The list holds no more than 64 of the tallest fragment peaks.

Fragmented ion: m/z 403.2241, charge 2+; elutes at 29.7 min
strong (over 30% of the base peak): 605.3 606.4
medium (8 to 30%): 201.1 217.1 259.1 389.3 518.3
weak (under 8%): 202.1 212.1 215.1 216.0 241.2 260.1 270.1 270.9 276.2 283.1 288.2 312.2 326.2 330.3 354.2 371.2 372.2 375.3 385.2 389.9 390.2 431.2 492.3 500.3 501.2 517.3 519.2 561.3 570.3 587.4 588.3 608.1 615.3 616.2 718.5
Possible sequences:
#1 SLSEITR 0.85
Mods: none
Elemental formula: C33H60N10O13
Precursor error: -0.6 ppm
Backbone bonds with an ion: 4 of 6
Neutral mass: 804.434 Da
Order not fixed by the main ion series: S1-L2, T6-R7
Assignments: y2 (276.2) | y3 (389.3) | y4 (518.3) | y5 (605.3) | b2 (201.1) | y2-NH3 (259.1) | y3-NH3 (372.2) | y4-H2O (500.3) | y5-H2O (587.4) | y4+i (519.2) | y5+i (606.4)

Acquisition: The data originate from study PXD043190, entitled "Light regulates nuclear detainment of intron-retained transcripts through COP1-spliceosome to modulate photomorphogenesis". Species of origin: Arabidopsis thaliana. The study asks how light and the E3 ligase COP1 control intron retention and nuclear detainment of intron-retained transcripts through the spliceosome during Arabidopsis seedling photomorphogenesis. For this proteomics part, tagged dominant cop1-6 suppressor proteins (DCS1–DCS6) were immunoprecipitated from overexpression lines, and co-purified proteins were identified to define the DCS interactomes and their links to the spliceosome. Experimental condition: genotype: DCS5 overexpression (YFP tag); treatment: immunoprecipitation bait DCS5 (YFP tag). Proteolytic enzyme: trypsin. Mass spectrometer Orbitrap Fusion, fragmentation HCD. MS2 resolution: low (0.5 m/z tolerance).